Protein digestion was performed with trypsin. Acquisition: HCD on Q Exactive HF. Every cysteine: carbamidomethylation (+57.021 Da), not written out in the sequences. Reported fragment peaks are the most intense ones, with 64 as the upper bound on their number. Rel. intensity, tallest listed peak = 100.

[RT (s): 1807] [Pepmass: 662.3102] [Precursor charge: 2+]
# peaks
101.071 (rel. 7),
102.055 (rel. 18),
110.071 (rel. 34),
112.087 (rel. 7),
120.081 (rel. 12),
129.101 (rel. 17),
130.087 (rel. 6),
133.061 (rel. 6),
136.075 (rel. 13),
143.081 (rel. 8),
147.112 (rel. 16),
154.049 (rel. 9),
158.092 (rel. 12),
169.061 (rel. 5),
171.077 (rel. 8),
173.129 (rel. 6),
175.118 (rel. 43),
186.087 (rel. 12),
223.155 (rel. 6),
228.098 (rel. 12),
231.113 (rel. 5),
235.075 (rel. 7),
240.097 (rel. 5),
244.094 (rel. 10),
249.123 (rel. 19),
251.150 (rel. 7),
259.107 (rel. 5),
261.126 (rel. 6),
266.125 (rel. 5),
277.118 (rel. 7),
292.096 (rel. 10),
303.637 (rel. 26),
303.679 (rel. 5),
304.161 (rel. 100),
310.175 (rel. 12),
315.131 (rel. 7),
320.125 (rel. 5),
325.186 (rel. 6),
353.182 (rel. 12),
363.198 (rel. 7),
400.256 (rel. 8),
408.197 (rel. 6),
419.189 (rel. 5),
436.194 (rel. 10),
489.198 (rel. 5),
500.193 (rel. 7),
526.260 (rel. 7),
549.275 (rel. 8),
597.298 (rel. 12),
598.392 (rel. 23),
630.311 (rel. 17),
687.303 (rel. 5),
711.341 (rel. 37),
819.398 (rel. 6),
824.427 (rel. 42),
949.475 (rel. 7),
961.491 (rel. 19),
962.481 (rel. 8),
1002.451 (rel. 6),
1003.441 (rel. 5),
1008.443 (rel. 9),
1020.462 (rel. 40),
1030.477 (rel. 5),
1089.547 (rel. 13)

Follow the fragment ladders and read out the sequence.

The neutral mass calculated from the precursor m/z 662.3102 and charge 2+ is 1322.606 Da.

y ladder (C-terminus first), start = water + proton (19.018):
y1 175.118: +156.100 = R
y3 363.198: +188.080 = a gap (could be G + M, or S + T, in either order)
y4 526.260: +163.062 = Y
y5 597.298: +71.038 = A
y6 711.341: +114.043 = N
y7 824.427: +113.086 = L/I
y8 961.491: +137.064 = H
y? 1089.547: +128.056 = a gap (could be Q, or A + G, in either order)
From the last y ion to the intact peptide (MH+): 234.07 = a gap (could be M(+15.99) + S, in either order)

Stepping through the b ions from the N-terminus, beginning from a proton (1.007):
b2 235.075: +234.068 = a gap (could be M(+15.99) + S, in either order)
b3 292.096: +57.021 = G
b5 500.193: +208.097 = a gap (could be A + H, in either order)

Between the cleavages of b 292.096 and y 961.491, by the precursor mass: 71.03 = A

Reading, N- to C-terminus: [gap 234.068]GAHLNAY[gap 188.080]R (unresolved stretches are given as masses). Mass does not tell L from I, so L stands for either.

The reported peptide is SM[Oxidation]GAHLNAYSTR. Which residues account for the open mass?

SM[Oxidation] weighs 234.067, for the gap of 234.068.
ST weighs 188.080, for the gap of 188.080.
Peptide mass: 1322.604 Da (calculated).

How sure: firm
Assigned peaks:
ion	m/z
y1	175.118
y7	824.427
y6	711.341
imm H	110.071
y8	961.491
parent-CH4SO²⁺	630.311
imm Y	136.075
y10	1089.547
b3-CH4SO	228.098
y1-NH3	158.092
y5	597.298
b3	292.096
b5-CH4SO	436.194
b2-CH4SO	171.077
b6-CH4SO	549.275
y4	526.260
imm R-NH3	112.087
y3	363.198
b2	235.075
b5	500.193
internal-GAH	266.125